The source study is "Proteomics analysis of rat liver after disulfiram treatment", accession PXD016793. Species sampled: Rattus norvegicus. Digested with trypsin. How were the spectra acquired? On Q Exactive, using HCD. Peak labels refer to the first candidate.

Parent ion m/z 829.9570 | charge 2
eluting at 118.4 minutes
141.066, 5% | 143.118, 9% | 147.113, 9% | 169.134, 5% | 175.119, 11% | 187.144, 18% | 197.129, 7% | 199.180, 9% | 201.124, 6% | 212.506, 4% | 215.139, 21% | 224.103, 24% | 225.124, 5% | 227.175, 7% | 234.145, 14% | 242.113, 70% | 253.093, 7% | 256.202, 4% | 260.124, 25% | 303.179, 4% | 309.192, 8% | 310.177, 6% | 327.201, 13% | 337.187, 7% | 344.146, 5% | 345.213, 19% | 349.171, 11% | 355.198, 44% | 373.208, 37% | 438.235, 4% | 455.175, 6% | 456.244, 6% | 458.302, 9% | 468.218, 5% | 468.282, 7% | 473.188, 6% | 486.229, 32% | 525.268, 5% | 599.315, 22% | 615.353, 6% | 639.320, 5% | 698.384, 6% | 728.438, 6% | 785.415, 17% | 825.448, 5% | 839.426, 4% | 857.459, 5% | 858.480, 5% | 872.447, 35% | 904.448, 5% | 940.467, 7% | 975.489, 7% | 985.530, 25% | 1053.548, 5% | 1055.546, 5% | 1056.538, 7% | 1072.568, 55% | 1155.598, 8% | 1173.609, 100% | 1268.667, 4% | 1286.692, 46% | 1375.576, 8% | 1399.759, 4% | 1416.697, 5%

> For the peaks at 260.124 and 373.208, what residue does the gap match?
They sit 113.084 apart, and that matches leucine or isoleucine (L/I) (residue mass 113.084).

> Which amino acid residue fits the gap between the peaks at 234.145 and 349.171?
A gap of 115.026 fits aspartate (D), residue mass 115.027.

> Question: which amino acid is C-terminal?
Lysine, symbol K.

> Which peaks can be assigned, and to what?
141.066 -> b2-H2O, 147.113 -> y1, 187.144 -> internal TI-CO, 197.129 -> internal TI-H2O, 199.180 -> internal II-CO, 201.124 -> internal SL, 215.139 -> internal TI, 227.175 -> internal II, 234.145 -> y2, 242.113 -> b3-H2O, 253.093 -> internal HD, 260.124 -> b3, 345.213 -> a4, 349.171 -> y3, 355.198 -> b4-H2O, 373.208 -> b4, 468.218 -> y4-H2O, 468.282 -> b5-H2O, 486.229 -> y4, 599.315 -> y5, 698.384 -> y6, 785.415 -> y7, 872.447 -> y8, 985.530 -> y9, 1055.546 -> y10-NH3, 1072.568 -> y10, 1155.598 -> y11-H2O, 1173.609 -> y11, 1286.692 -> y12

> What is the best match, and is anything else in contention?
GTTIITSLSSVLHDSK (0.90)

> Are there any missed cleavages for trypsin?
No, none.

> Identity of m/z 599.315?
The peak at m/z 599.315 is the ion y5, which here means the last 5 residues (LHDSK), charge 1+.

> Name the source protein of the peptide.
Cytochrome P450 2C6 (Cyp2c6, P05178), residues 384 to 399 (shared; other genes: 5).

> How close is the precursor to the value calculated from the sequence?
The deviation from the calculated m/z of 829.9516 is +6.5 ppm.